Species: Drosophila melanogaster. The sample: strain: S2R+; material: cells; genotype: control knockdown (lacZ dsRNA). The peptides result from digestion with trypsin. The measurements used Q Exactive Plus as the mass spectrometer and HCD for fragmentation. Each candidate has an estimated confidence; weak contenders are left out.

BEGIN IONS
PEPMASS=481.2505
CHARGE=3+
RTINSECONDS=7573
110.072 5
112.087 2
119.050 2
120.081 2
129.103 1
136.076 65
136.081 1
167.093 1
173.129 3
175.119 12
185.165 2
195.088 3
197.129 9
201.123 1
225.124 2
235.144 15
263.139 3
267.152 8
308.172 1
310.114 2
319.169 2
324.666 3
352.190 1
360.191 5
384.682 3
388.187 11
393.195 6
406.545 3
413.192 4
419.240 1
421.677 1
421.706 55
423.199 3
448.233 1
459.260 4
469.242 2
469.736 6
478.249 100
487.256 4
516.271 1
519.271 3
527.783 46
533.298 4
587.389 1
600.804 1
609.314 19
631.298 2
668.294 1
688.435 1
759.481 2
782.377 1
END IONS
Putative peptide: [-17.0265]-QLYVLGHDAMRR
Estimated confidence: very high, 99%
Close rivals: -
Modified residues: cyclisation to pyroglutamate on the N-terminus
Molecular formula: C63H100N20O17S
Intensity explained: 95%
Bonds covered: 8 of 11
Measured neutral mass: 1440.730 Da
Interpreted peaks:
110.072	imm H
112.087	imm R-NH3
136.076	imm Y
167.093	int GH-CO
175.119	y1
195.088	int GH
197.129	a2
225.124	b2
235.144	int YV-CO
263.139	int YV
267.152	y4^2+
308.172	int LGH
310.114	int GHD
324.666	y5^2+
352.190	y9^3+
360.191	a3
384.682	y6-NH3^2+
388.187	b3
393.195	y6^2+
406.545	y10^3+
413.192	y7-NH3^2+
421.706	y7^2+
423.199	int LGHD
459.260	a4
469.242	b4-H2O
469.736	y8-NH3^2+
478.249	y8^2+
487.256	b4
516.271	y4-NH3
519.271	y9-NH3^2+
527.783	y9^2+
533.298	y4
600.804	y10-NH3^2+
609.314	y10^2+
631.298	y5-NH3